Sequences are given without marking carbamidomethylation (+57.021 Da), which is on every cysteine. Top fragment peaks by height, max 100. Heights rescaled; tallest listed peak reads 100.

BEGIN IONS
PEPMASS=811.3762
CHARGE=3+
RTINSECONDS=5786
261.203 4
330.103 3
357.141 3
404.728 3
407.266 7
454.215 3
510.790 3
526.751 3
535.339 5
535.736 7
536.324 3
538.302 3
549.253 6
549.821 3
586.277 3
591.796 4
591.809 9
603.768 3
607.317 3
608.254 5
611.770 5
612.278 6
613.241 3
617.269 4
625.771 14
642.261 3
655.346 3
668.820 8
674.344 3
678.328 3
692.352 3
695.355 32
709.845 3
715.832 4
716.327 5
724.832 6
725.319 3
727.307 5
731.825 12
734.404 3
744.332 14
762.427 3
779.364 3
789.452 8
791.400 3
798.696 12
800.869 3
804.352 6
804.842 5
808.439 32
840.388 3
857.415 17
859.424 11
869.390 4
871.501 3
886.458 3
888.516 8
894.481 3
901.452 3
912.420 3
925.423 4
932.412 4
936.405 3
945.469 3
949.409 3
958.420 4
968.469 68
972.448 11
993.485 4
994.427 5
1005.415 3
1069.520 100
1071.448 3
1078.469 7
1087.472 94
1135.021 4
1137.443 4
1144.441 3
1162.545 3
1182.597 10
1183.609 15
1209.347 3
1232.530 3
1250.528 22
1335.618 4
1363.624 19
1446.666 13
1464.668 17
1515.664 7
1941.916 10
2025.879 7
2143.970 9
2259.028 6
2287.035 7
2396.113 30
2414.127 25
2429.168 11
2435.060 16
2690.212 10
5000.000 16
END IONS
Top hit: QYHSDLIDDYLTCLCQFIK (secure)
Modifications: only the fixed ones | Mass error: -4.9 ppm | Share of listed intensity explained: 60% | Backbone bonds with an ion: 12 of 18
Assigned peaks:
| m/z | ion |
|---|---|
| 407.27 | y3 |
| 695.36 | y5 |
| 808.44 | y6 |
| 404.73 | y6++ |
| 968.47 | y7 |
| 1069.52 | y8 |
| 1182.60 | y9 |
| 591.81 | y9++ |
| 901.45 | y14++ |
| 744.33 | b6 |
| 857.42 | b7 |
| 972.45 | b8 |
| 1087.47 | b9 |
| 1250.53 | b10 |
| 625.77 | b10++ |
| 1363.62 | b11 |
| 1464.67 | b12 |
| 869.39 | b14++ |
| 949.41 | b15++ |
| 2025.88 | b16 |
| 678.33 | y5-NH3 |
| 526.75 | y8-NH3++ |
| 779.36 | y12-H2O++ |
| 993.49 | y16-H2O++ |
| 2287.04 | y18-NH3 |
| 613.24 | b5-H2O |
| 727.31 | b6-NH3 |
| 840.39 | b7-NH3 |
| 1232.53 | b10-H2O |
| 1446.67 | b12-H2O |
| 1078.47 | b17-NH3++ |
| 1335.62 | a11 |
| 549.25 | internal LCQF |
| 1183.61 | y9 isotope |

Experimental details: The biological source of the sample is Adineta vaga. The sample: material: whole animal soluble protein extract. Proteins were proteolysed with trypsin. Run on timsTOF Pro.